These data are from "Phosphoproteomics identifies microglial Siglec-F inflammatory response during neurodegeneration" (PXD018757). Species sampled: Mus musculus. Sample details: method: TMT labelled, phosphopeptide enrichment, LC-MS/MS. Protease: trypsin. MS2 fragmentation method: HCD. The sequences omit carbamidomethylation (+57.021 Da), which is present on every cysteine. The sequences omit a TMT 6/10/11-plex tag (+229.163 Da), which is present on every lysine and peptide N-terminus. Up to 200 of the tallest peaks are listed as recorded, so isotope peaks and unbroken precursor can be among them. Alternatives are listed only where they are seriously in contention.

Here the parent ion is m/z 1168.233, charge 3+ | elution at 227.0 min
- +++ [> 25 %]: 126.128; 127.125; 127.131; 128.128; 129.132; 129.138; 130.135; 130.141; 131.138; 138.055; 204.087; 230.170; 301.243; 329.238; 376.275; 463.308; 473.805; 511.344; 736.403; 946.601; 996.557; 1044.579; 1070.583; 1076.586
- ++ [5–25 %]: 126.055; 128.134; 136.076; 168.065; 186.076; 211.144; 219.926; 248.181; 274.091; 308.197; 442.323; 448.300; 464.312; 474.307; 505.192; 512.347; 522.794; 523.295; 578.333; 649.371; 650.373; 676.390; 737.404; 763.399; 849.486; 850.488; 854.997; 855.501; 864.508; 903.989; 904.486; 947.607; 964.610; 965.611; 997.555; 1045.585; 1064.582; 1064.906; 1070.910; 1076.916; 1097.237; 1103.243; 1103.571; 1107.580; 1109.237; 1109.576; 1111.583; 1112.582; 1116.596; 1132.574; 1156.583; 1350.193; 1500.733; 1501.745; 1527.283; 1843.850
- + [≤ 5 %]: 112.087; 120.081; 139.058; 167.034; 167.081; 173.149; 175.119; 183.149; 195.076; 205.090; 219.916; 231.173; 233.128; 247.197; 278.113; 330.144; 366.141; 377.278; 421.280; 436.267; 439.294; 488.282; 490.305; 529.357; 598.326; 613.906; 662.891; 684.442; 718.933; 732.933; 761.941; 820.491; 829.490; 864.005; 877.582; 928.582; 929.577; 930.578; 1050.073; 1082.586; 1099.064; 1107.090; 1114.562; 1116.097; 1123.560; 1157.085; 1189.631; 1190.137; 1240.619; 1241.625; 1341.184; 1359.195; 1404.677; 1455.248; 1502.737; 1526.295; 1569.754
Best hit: VLS(+79.97)PLRS(+79.97)PPLLGSES(+79.97)PYEDFLSADSK
Estimated confidence: 90%
Could also be: VLS(+79.97)PLRS(+79.97)PPLLGS(+79.97)ESPYEDFLSADSK (5%)
Mods: phosphorylation on S3, phosphorylation on S7 and phosphorylation on S15
Elemental formula: C142[13C]8H241N32[15N]2O55P3
Calculated monoisotopic mass: 3501.6528 Da
Intensity explained: 64%
Protein: Microtubule-associated protein 1B (Map1b, P14873)
Taxon: Mus musculus
Neutral mass: 3501.677 Da
Stretches of unproven order: S3-R6, S7-S15, P16-Y17
Assignments (top candidate):
- Imm-R-NH3, 112.087
- Imm-F, 120.081
- tag reporter, 126.128
- tag reporter, 127.125
- tag reporter, 127.131
- tag reporter, 128.128
- tag reporter, 128.134
- tag reporter, 129.132
- tag reporter, 129.138
- tag reporter, 130.135
- tag reporter, 130.141
- tag reporter, 131.138
- Imm-Y, 136.076
- internal PL-CO, 183.149
- internal PL, 211.144
- intact tag, 230.170
- intact tag isotope, 231.173
- a(1), 301.243
- internal PPL, 308.197
- b(1), 329.238
- y(1), 376.275
- y(1) isotope, 377.278
- internal PPLL, 421.280
- b(6)-H3PO4++, 439.294
- b(2), 442.323
- y(2), 463.308
- y(2) isotope, 464.312
- b(6)++, 488.282
- internal PYED, 505.192
- b(3)-H3PO4, 511.344
- b(3)-H3PO4 isotope, 512.347
- b(7)-H3PO4++, 522.794
- b(7)-H3PO4++ isotope, 523.295
- y(3), 578.333
- y(4), 649.371
- y(4) isotope, 650.373
- b(10)-H3PO4++, 676.390
- b(11)-H3PO4++, 732.933
- y(5), 736.403
- y(5) isotope, 737.404
- y(6), 849.486
- y(6) isotope, 850.488
- b(6)-H3PO4, 877.582
- y(7), 996.557
- y(7) isotope, 997.555
- b(7)-H3PO4, 1044.579
- b(7)-H3PO4 isotope, 1045.585
- y(8), 1111.583
- y(8) isotope, 1112.582
- y(9), 1240.619
- y(9) isotope, 1241.625
- y(11), 1500.733
- y(11) isotope, 1501.745
- y(11) 2nd isotope, 1502.737
- y(12)-H3PO4, 1569.754